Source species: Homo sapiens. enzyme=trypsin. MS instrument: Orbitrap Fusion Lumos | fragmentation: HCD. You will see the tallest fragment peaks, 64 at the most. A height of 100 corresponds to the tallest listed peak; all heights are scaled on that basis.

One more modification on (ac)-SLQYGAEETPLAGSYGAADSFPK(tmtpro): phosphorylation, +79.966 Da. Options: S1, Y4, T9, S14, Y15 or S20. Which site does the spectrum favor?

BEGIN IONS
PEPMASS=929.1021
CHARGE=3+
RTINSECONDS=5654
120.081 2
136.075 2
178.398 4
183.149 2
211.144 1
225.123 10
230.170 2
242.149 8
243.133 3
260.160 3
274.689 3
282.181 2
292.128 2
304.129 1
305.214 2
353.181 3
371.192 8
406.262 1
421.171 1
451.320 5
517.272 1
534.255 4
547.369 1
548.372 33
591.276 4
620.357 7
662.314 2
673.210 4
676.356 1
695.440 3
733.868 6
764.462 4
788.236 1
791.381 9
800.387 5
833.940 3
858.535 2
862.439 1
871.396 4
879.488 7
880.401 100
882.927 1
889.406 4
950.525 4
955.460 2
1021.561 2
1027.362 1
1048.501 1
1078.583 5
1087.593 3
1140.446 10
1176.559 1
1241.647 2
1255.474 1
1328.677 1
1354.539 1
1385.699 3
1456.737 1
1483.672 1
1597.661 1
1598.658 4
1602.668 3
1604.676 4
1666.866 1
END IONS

(ac)-SLQYGAEETPLAGSYGAADS(ph)FPK(tmtpro), with S20 as the site. Ion evidence (y4 at 862.439, y6 at 1048.501 and y8 at 1176.559) fits S20, not Y15. The evidence from y4 at 862.439, y6 at 1048.501 and y8 at 1176.559 fits S20 and not S14. The modification must be on S20, not on T9, to fit y4 at 862.439, y14 2+ at 882.927 and y8 at 1176.559.

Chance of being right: 99%
Explained peaks: F immonium (120.081), Y immonium (136.075), b2-H2O (225.123), internal LAG (242.149), b2 (243.133), y2 2+ (274.689), internal PLA (282.181), internal YGA (292.128), whole tag (305.214), b3-H2O (353.181), b3 (371.192), internal YGAE (421.171), y1 (451.320), b4 (534.255), y2 (548.372), b5 (591.276), b6 (662.314), y3 (695.440), y4-H3PO4 (764.462), y14-H3PO4 2+ (833.940), y4 (862.439), y5-H3PO4 (879.488), y14 2+ (882.927), y6-H3PO4 (950.525), y7-H3PO4 (1021.561), y6 (1048.501), y8-H3PO4 (1078.583), y8 (1176.559), y9-H3PO4 (1241.647), y10-H3PO4 (1328.677), y11-H3PO4 (1385.699), y12-H3PO4 (1456.737), y11 (1483.672), y14-H3PO4 (1666.866)